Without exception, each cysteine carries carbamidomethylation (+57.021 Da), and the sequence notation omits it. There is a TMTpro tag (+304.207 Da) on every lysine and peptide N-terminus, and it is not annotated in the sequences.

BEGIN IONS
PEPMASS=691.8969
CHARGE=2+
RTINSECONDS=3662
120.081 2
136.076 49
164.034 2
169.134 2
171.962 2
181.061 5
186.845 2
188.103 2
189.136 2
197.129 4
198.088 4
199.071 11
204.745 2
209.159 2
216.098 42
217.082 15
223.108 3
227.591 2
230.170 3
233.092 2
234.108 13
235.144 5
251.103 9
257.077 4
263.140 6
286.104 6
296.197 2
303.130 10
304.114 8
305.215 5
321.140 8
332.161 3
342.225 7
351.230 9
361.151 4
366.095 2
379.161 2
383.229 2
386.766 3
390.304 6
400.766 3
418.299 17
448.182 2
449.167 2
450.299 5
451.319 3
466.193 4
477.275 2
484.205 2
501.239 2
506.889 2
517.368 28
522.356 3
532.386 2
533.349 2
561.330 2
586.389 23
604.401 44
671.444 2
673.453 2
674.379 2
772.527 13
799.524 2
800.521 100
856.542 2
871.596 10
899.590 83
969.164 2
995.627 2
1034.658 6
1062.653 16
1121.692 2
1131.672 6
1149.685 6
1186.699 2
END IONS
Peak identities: 234.108 -> y2 +QS; 321.140 -> y3 +S; 484.205 -> y4 +Y; 418.299 -> b1 +L; 517.368 -> b2 +V; 604.401 -> b3 +S; 800.521 -> b5 +PV; 899.590 -> b6 +V; 1062.653 -> b7 +Y; 1149.685 -> b8 +S; 216.098 -> y2-H2O; 217.082 -> y2-NH3; 303.130 -> y3-H2O; 304.114 -> y3-NH3; 466.193 -> y4-H2O; 586.389 -> b3-H2O; 1131.672 -> b8-H2O; 390.304 -> a1; 772.527 -> a5; 871.596 -> a6; 1034.658 -> a7; 1121.692 -> a8; 169.134 -> PV-CO internal; 197.129 -> PV internal; 223.108 -> YS-CO internal; 233.092 -> YS-H2O internal; 235.144 -> VY-CO internal; 251.103 -> YS internal; 263.140 -> VY internal; 296.197 -> PVV internal; 361.151 -> YSQ-H2O internal; 379.161 -> YSQ internal; 383.229 -> VSPV internal; 136.076 -> immonium Y; 305.215 -> cleaved tag
Interpretation: LVSPVVYSQS 99%
Monoisotopic mass: 1381.7778 Da | Error: +1.1 ppm | Bond coverage: 7 of 9 | From protein: Neuropilin-1 (Nrp1, P97333) | Residues: 708-717

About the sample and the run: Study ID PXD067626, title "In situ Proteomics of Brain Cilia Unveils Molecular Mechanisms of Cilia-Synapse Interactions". organism=Mus musculus. Proximity biotinylation with an Arl13b-TurboID knock-in mouse was used to map the proteome of primary cilia in brain and compare it with kidney cilia. Streptavidin-enriched biotinylated proteins from TurboID and control tissues were quantified by multiplexed TMTpro proteomics after high-pH fractionation. Sample details: extract: streptavidin-enriched biotinylated proteins; fraction: fraction 7. Protease: trypsin. The experiment used HCD for fragmentation.